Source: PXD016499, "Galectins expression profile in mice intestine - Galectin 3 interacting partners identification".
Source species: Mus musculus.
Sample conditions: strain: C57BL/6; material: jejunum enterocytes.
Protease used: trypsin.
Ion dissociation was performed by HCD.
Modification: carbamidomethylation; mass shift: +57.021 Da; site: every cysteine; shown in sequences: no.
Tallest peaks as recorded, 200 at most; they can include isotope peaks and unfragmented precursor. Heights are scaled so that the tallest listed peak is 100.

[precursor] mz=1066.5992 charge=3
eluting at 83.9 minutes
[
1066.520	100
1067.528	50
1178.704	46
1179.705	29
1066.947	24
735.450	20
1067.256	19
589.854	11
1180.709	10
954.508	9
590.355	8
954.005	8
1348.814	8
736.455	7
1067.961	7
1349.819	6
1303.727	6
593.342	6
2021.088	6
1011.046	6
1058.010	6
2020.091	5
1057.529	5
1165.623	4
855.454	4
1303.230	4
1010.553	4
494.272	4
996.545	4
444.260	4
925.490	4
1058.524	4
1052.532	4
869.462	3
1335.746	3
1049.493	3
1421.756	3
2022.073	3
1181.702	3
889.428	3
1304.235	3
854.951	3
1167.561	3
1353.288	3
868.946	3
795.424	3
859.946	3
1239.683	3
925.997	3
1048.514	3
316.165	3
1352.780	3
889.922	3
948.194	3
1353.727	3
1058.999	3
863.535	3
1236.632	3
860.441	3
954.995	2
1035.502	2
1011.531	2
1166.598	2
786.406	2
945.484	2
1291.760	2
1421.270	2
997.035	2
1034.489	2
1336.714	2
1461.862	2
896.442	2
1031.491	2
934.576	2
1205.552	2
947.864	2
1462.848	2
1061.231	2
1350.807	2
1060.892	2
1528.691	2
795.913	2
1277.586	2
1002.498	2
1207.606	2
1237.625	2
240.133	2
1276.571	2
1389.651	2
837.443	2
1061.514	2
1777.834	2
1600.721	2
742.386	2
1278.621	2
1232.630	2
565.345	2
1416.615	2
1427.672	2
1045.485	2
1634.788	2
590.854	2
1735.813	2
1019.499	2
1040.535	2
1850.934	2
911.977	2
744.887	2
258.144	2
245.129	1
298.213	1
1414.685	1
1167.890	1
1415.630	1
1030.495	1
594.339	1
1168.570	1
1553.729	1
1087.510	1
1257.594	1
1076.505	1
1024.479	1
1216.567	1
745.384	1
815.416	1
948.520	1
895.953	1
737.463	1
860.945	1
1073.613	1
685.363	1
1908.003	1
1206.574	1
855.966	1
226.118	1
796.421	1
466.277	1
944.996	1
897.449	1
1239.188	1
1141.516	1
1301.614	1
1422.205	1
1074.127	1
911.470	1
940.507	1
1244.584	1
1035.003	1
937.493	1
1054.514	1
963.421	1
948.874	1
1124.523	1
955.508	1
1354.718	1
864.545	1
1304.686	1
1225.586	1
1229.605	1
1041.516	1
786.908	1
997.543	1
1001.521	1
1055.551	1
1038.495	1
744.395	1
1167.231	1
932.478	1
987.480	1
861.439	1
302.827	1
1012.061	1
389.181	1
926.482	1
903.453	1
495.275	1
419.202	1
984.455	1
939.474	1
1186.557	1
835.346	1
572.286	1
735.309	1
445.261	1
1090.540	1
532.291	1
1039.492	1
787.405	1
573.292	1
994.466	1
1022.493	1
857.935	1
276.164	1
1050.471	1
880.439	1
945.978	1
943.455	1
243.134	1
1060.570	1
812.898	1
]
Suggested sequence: GSLVHVKDTDIAVH(ox)TFLGIPFAKPPVGPLR
Estimated probability: 85%
Mods: oxidation on H14 | Calculated mass: 3196.7761 Da | Precursor mass error: -0.1 ppm | Cleavages seen: 18 of 29 | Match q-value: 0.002
Interpreted peaks: 240.13 = b3-H2O | 245.13 = int. PF | 258.14 = b3 | 316.17 = int. PFA | 444.26 = int. PFAK | 445.26 = int. PFAK isotope | 466.28 = a5 | 494.27 = b5 | 495.28 = b5 isotope | 565.35 = a6 | 589.85 = y11²⁺ | 590.36 = y11²⁺ isotope | 590.85 = y11²⁺ 2nd isotope | 593.34 = b6 | 735.45 = y7 | 736.46 = y7 isotope | 737.46 = y7 2nd isotope | 744.89 = b14²⁺ | 745.38 = b14²⁺ isotope | 786.41 = b15-H2O²⁺ | 786.91 = b15-H2O²⁺ isotope | 787.41 = b15-H2O²⁺ 2nd isotope | 795.42 = b15²⁺ | 859.95 = b16-H2O²⁺ | 860.44 = b16-H2O²⁺ isotope | 860.95 = b16-H2O²⁺ 2nd isotope | 863.54 = y8 | 864.55 = y8 isotope | 868.95 = b16²⁺ | 925.49 = b17²⁺ | 926.00 = b17²⁺ isotope | 934.58 = y9 | 937.49 = b9 | 945.00 = b18-H2O²⁺ | 945.48 = b18-NH3²⁺ | 945.98 = b18-NH3²⁺ isotope | 954.01 = b18²⁺ | 954.51 = b18²⁺ isotope | 1001.52 = b19-H2O²⁺ | 1010.55 = b19²⁺ | 1011.05 = b19²⁺ isotope | 1035.50 = b10-NH3 | 1052.53 = b10 | 1073.61 = y20²⁺ | 1165.62 = b11 | 1178.70 = y11 | 1179.71 = y11 isotope | 1180.71 = y11 2nd isotope | 1181.70 = y11 3rd isotope | 1239.19 = y23²⁺ | 1239.68 = y23²⁺ isotope | 1303.23 = y24²⁺ | 1303.73 = y24²⁺ isotope | 1304.24 = y24²⁺ 2nd isotope | 1335.75 = b13 | 1348.81 = y13 | 1349.82 = y13 isotope | 1352.78 = y25²⁺ | 1353.29 = y25²⁺ isotope | 1421.27 = y26²⁺ | 2020.09 = b19 | 2021.09 = b19 isotope